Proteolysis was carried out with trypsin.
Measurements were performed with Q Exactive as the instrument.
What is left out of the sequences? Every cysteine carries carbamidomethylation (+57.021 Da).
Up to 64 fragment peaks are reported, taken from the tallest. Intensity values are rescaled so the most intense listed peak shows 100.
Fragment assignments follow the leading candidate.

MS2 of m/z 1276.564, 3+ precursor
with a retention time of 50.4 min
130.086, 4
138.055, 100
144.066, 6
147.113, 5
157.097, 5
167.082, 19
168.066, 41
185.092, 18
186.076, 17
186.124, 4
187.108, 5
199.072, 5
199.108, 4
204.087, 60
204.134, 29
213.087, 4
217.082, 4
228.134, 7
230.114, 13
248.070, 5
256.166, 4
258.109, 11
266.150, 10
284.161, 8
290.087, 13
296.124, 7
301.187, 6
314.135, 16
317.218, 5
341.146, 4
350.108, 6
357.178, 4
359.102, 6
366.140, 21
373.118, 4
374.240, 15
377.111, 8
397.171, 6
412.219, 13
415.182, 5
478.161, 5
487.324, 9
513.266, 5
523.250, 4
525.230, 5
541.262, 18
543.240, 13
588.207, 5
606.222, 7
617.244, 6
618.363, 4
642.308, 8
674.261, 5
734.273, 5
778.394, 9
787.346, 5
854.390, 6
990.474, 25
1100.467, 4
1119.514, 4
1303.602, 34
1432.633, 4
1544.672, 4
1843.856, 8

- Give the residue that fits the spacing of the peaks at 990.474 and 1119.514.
  The residue matching the gap of 129.040 is glutamate (E), residue mass 129.043.

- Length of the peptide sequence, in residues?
  Number of residues: 35.

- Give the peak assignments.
  y12	1303.602
y2	204.134
y9	990.474
int PSVQE	541.262
int PTD	314.135
y4	374.240
int PTDTQ	543.240
int QVPS	412.219
int VPS-H2O	266.150
y5	487.324
y7	778.394
int PTDTQV	642.308
y17	1843.856
int VPS	284.161
b3	377.111
int PTD-H2O	296.124
b5	606.222
int GIG	228.134
int PDCML	617.244
b3-H2O	359.102
y3	317.218
b6	734.273
b4	478.161
int PDCMLG	674.261
b2	248.070
y2-NH3	187.108
b5-H2O	588.207
y1	147.113
int PTDT	415.182
int PDC	373.118
y6	618.363
y2-H2O	186.124
int VQE	357.178
y13	1432.633
y10	1119.514
y1-NH3	130.086

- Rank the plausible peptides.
  CSETQQSFSNSSPTDTQVPSVQEPSEPDCMLGIGK
Certainty: 99%

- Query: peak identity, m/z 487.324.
  The signal at m/z 487.324 corresponds to y5, namely the last 5 residues (LGIGK), charge 1+.

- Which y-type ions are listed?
  y1, y2, y3, y4, y5, y6, y7, y9, y10, y12, y13 and y17.

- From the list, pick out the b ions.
  b2, b3, b4, b5 and b6.